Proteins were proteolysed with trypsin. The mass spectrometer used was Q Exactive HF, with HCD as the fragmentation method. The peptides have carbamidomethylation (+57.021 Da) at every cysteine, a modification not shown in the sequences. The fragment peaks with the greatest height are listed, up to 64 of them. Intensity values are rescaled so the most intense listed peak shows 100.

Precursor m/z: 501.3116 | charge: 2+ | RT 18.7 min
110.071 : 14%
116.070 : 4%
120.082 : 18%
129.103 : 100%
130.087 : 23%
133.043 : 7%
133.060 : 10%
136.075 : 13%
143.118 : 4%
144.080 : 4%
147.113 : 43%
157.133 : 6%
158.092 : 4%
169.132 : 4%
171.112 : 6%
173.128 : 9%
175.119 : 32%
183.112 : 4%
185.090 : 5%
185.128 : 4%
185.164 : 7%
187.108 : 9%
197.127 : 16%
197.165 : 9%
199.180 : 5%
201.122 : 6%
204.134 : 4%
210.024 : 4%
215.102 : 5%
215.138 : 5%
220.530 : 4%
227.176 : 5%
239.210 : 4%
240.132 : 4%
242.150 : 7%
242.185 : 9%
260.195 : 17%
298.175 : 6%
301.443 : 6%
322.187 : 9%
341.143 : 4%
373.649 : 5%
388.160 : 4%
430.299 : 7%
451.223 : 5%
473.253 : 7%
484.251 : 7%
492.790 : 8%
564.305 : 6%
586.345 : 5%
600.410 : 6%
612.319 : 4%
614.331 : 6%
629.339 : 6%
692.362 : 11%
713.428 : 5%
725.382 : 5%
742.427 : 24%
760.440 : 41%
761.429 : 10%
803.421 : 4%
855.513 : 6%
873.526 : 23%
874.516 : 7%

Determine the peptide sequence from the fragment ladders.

The precursor has m/z 501.3116 and charge 2+, which gives a neutral mass of 1000.609 Da.

Series: y; read from: C-terminus; start: water plus a proton (19.018):
y1 147.113: +128.095 = K
y2 260.195: +113.082 = L/I
y4 430.299: +170.104 = possibly A + V, or G + L/I
y6 600.410: +170.111 = possibly A + V, or G + L/I
y7 760.440: +160.030 = C(+57.02)
y8 873.526: +113.086 = L/I
Between the last y ion and the whole peptide (MH+): 128.09 = K

b-ion ladder, read starting at the N-terminus, from a single proton (1.007):
b2 242.185: +241.178 = possibly K + L/I
b4 473.253: +231.068 = possibly A + C(+57.02)
b ion 629.339: +156.086 = possibly R, or G + V
b ion 742.427: +113.088 = L/I
b ion 855.513: +113.086 = L/I
MH+ - H2O - last b ion: 128.09 = K

b 473.253 plus y 600.410 differs from the neutral mass plus two protons by 71.04 = A
b 473.253 plus y 430.299 differs from the neutral mass plus two protons by 99.07 = V
b 629.339 plus y 430.299 differs from the neutral mass plus two protons by 57.01 = G

Calculated mass 1000.610 Da; matched peptide KICAVGIIK. The mass differences alone cannot distinguish L from I.

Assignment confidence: 0.99
Ions assigned: 129.103: y1-H2O, 147.113: y1, 760.440: y7, 742.427: b7, 130.087: y1-NH3, 873.526: y8, 260.195: y2, 242.185: b2, 492.790: parent-NH3(2+), 473.253: b4, 133.043: immonium C(cam), 430.299: y4, 629.339: b6, 600.410: y6, 855.513: b8, 612.319: b6-NH3